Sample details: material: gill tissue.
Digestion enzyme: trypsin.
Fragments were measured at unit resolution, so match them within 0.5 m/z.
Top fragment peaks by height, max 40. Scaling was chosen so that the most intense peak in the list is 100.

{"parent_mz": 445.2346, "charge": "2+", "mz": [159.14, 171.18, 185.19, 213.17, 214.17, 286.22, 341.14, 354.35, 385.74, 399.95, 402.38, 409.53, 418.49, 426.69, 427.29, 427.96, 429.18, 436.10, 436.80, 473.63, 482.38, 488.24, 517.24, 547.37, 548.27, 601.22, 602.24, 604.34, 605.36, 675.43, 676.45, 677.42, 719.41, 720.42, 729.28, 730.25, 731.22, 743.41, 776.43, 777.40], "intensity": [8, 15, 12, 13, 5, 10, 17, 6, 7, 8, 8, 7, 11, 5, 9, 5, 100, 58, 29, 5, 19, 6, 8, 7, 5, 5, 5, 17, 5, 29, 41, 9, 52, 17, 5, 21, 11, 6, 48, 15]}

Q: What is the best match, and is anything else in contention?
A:
1) LGDSDAALK (prob. 99%)

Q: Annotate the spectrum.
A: 171.18 = b2, 286.22 = b3, 402.38 = y4, 436.10 = p-H2O++, 488.24 = b5, 517.24 = y5, 604.34 = y6, 605.36 = y6 M+1, 719.41 = y7, 720.42 = y7 M+1, 743.41 = b8, 776.43 = y8, 777.40 = y8 M+1

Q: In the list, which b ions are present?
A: b2, b3, b5 and b8.

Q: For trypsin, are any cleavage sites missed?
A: The peptide contains none.

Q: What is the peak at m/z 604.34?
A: Peak m/z 604.34 -> y6: the last 6 residues (SDAALK), charge 1+.

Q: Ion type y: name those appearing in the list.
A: y4, y5, y6, y7 and y8.